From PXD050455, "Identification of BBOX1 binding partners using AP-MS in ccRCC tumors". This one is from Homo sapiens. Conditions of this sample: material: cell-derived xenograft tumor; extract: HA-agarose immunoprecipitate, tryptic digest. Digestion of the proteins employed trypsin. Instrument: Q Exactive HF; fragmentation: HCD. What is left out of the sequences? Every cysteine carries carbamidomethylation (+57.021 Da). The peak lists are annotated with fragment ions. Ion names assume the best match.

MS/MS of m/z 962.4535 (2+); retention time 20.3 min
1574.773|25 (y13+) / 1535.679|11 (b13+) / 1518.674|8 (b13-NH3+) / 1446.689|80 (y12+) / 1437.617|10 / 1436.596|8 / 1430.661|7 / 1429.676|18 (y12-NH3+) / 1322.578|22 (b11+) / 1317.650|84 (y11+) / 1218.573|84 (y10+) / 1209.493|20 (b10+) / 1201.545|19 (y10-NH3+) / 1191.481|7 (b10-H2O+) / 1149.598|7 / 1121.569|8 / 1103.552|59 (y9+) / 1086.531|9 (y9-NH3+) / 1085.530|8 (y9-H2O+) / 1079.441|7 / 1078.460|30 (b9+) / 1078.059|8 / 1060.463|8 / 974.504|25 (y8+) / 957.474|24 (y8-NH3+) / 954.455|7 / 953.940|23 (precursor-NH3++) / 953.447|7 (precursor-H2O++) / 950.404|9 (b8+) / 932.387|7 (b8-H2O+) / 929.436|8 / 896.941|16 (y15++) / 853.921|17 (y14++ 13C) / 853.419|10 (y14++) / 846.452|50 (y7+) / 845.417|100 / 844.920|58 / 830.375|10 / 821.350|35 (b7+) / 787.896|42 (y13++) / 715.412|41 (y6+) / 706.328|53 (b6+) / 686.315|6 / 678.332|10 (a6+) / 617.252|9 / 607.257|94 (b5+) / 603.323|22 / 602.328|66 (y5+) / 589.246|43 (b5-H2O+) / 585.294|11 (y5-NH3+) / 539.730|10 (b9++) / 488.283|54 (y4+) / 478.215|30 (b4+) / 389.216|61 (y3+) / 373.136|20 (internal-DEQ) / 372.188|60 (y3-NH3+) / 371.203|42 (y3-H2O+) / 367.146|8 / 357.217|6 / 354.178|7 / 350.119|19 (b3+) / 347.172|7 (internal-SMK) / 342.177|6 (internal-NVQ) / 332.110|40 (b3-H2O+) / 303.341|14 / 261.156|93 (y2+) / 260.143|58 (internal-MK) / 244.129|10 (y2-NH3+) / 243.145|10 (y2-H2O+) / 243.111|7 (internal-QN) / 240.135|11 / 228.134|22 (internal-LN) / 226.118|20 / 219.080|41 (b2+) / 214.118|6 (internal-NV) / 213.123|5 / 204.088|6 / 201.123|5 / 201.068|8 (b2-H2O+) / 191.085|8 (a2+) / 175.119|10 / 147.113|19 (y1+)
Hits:
1. MSMKEVDEQMLNVQNK [almost certain]
PTMs: none; Molecular formula: C78H134N22O28S3; Calculated monoisotopic mass: 1922.8900 Da; Error: +1.3 ppm; Intensity explained: 82%; Cleavages seen: 15 of 15; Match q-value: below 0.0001; Neutral mass: 1922.892 Da